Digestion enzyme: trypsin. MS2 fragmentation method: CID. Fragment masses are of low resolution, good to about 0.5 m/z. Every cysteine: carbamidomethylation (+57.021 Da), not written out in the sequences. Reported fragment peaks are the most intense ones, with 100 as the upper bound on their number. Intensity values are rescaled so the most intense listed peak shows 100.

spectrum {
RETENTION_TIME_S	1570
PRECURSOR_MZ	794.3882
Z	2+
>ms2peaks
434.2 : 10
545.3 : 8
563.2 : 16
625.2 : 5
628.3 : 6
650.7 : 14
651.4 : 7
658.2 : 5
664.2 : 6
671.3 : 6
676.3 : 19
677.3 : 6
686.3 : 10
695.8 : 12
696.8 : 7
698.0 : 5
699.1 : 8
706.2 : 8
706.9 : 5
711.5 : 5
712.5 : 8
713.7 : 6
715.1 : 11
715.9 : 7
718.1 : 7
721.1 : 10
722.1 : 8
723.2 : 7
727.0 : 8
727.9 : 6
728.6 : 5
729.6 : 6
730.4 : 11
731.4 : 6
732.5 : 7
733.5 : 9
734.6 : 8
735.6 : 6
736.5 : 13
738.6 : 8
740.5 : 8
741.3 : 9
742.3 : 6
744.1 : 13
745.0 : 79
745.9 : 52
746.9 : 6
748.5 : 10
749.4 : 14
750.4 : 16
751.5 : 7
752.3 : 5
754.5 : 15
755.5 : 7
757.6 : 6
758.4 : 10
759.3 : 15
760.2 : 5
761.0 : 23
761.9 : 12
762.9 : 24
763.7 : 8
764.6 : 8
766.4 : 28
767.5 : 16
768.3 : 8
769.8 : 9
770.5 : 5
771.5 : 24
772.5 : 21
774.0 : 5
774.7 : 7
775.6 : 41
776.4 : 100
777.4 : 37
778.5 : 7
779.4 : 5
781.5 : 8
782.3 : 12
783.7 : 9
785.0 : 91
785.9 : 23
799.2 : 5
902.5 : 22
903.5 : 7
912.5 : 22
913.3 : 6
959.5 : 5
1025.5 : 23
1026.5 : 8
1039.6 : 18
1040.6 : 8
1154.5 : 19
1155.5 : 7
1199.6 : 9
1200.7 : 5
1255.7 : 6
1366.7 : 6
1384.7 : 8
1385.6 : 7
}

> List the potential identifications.
TGETCHIIIETEGK
Match probability: 99%

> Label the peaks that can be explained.
- y(4), 434.2
- y(5), 563.2
- y(6), 676.3
- y(8), 902.5
- y(9), 1039.6
- y(10), 1199.6
- y(13)^2+, 744.1
- b(6), 686.3
- b(8), 912.5
- b(9), 1025.5
- b(10), 1154.5
- b(11), 1255.7
- b(12), 1384.7
- y(5)-H2O, 545.3
- b(12)-H2O, 1366.7
- precursor-H2O^2+, 785.0
- y(6) isotope, 677.3
- y(8) isotope, 903.5
- b(8) isotope, 913.3
- b(9) isotope, 1026.5
- y(9) isotope, 1040.6
- b(10) isotope, 1155.5
- y(10) isotope, 1200.7
- b(12) isotope, 1385.6

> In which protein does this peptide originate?
Ferredoxin--NADP reductase, chloroplastic (PETH, P53991), residues 88 to 101; the same sequence is also encoded elsewhere (other genes: 2).

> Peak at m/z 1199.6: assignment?
m/z 1199.6 = y(10); the last 10 residues (CHIIIETEGK), charge 1+.